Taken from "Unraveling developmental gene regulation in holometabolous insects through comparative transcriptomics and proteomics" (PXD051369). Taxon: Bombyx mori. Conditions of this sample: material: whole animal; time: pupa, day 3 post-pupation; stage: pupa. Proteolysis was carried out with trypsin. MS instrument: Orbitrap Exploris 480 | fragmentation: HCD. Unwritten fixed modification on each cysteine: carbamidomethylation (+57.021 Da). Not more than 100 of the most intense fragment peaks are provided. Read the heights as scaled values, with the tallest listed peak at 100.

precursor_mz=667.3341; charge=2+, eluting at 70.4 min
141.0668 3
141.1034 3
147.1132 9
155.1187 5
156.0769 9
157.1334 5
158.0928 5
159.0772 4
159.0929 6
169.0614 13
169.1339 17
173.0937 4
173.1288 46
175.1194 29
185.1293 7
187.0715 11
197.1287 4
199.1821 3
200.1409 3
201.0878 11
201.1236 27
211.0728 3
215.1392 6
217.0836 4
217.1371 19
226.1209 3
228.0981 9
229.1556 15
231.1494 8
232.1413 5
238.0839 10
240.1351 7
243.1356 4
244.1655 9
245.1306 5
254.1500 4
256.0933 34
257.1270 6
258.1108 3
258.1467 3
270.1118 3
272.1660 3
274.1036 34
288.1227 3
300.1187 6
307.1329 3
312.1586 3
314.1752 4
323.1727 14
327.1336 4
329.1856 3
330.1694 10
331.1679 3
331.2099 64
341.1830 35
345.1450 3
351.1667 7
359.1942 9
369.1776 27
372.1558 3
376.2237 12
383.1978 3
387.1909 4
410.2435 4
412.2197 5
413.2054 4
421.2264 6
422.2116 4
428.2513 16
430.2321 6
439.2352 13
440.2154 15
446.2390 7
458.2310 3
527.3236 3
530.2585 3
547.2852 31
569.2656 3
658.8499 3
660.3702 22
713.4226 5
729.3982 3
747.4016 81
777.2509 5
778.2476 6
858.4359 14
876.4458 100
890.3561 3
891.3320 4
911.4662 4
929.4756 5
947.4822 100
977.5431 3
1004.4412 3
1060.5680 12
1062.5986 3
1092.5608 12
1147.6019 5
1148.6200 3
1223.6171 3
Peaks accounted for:
157.13,internal LA-28
158.09,y1-17
159.08,a2
169.06,b2-18
173.09,internal AE-28
173.13,internal SL-28
175.12,y1
185.13,internal LA
187.07,b2
197.13,internal IT-18
201.09,internal AE
201.12,internal SL
215.14,internal IT
217.08,internal ES
240.14,internal GSL-18
256.09,b3-18
258.15,internal GSL
270.11,internal AES-18
274.10,b3
288.12,internal AES
312.16,internal ESI-18
329.19,internal GSLA
330.17,internal ESI
331.21,y3
359.19,a4
369.18,b4-18
387.19,b4
430.23,a5
440.22,b5-18
446.24,y4
458.23,b5
530.26,y5-17
547.29,y5
660.37,y6
729.40,y7-18
747.40,y7
858.44,y8-18
876.45,y8
929.48,y9-18
947.48,y9
1060.57,y10
1147.60,y11
Match: EGSLAESITDGVR
ID confidence: 99%
Calculated monoisotopic mass: 1332.6521 Da | Intensity explained: 68% | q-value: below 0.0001 | Measured neutral mass: 1332.654 Da | Residues the ladder does not order: E1-G2, G11-V12